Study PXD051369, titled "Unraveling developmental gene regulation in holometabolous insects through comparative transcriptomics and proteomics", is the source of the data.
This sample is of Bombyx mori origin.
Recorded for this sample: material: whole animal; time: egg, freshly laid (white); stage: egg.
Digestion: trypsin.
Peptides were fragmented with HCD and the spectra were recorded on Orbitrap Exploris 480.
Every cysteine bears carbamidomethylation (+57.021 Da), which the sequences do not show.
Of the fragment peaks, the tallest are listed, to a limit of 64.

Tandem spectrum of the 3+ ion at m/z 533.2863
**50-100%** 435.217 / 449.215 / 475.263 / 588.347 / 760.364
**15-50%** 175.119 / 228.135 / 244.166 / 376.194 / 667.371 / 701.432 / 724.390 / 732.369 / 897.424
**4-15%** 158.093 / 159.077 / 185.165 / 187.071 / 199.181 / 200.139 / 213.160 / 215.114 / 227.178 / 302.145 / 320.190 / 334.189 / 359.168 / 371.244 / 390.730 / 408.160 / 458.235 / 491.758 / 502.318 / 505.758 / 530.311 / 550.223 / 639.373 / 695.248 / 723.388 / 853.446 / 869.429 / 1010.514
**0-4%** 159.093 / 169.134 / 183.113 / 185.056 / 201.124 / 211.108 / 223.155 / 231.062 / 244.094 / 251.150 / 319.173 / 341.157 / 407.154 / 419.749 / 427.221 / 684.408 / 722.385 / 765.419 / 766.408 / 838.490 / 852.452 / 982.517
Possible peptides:
- DDYRPLHLIVGSGR 0.99
PTMs: none; Molecular formula: C70H112N22O21; Precursor error: -0.1 ppm; Matched intensity: 68%; Bond coverage: 9 of 13; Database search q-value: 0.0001; Neutral mass: 1596.837 Da; Order not shown by the fragments: Y3-R4, P5-L6, S12-G13
Fragment assignments:
158.093: y1-NH3
175.119: y1
185.165: int. IV-CO
199.181: int. LI-CO
213.160: int. IV
215.114: y2-NH3
223.155: int. LH-CO
227.178: int. LI
231.062: b2
251.150: int. LH
302.145: y3-NH3
319.173: y3
359.168: y4-NH3
376.194: y4
419.749: y8++
449.215: b7++
458.235: y5-NH3
475.263: y5
505.758: b8++
530.311: int. YRPL
550.223: b4
588.347: y6
701.432: y7
732.369: a6
760.364: b6
838.490: y8
869.429: a7
897.424: b7
982.517: a8
1010.514: b8